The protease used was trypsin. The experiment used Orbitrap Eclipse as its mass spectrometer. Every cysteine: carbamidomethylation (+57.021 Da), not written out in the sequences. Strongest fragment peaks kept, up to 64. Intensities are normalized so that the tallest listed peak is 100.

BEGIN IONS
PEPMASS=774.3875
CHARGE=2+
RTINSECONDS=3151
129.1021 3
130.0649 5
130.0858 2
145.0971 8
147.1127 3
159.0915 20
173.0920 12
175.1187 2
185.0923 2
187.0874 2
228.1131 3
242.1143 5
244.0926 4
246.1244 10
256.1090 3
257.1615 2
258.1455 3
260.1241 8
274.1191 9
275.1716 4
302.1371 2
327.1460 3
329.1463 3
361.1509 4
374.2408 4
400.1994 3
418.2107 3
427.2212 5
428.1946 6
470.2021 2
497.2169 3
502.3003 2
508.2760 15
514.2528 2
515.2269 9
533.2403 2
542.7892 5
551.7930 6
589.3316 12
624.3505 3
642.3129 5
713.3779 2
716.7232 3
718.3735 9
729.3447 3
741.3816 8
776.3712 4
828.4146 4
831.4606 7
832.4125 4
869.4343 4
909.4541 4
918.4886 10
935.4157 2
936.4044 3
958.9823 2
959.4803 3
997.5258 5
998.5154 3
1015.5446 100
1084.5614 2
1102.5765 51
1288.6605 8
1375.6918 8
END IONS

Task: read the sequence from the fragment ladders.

The 2+ precursor at m/z 774.3875 corresponds to a neutral mass of 1546.760 Da.

y ladder (C-terminus first), start = water + proton (19.018):
y1 147.1127: +128.0949 = K
y2 275.1716: +128.0589 = Q
y3 374.2408: +99.0692 = V
y4 502.3003: +128.0595 = Q
y5 589.3316: +87.0313 = S
y6 718.3735: +129.0419 = E
y7 831.4606: +113.0871 = L/I
y8 918.4886: +87.0280 = S
y9 1015.5446: +97.0560 = P
y10 1102.5765: +87.0319 = S
y11 1288.6605: +186.0840 = W
y12 1375.6918: +87.0313 = S
Gap from the last y ion to MH+: 172.08 = possibly A + T

b-ion ladder, read starting at the N-terminus, from a single proton (1.007):
b2 173.0920: +172.0847 = possibly A + T
b3 260.1241: +87.0321 = S
b5 533.2403: +273.1162 = possibly C(+57.02) + L/I, or S + W

Reading, N- to C-terminus: (172.0847 Da)SWSPSLESQVQK (unresolved stretches are given as masses). Leu and Ile weigh the same, so both are written L.

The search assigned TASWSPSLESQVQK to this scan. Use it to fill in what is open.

172.0847: TA, 172.085 by calculation
Peptide mass: 1546.763 Da (calculated).

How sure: secure
Matched peaks: 129.1021 (y1-H2O); 130.0858 (y1-NH3); 145.0971 (a2); 147.1127 (y1); 159.0915 (W immonium); 173.0920 (b2); 185.0923 (internal SP); 242.1143 (b3-H2O); 246.1244 (internal SW-CO); 256.1090 (internal SW-H2O); 257.1615 (y2-H2O); 258.1455 (y2-NH3); 260.1241 (b3); 274.1191 (internal SW); 275.1716 (y2); 361.1509 (internal SWS); 374.2408 (y3); 427.2212 (internal PSLE); 428.1946 (b4-H2O); 502.3003 (y4); 508.2760 (y9^2); 514.2528 (internal PSLES); 515.2269 (b5-H2O); 533.2403 (b5); 542.7892 (y10-H2O^2); 551.7930 (y10^2); 589.3316 (y5); 642.3129 (internal PSLESQ); 718.3735 (y6); 831.4606 (y7); 918.4886 (y8); 997.5258 (y9-H2O); 998.5154 (y9-NH3); 1015.5446 (y9); 1084.5614 (y10-H2O); 1102.5765 (y10); 1288.6605 (y11); 1375.6918 (y12)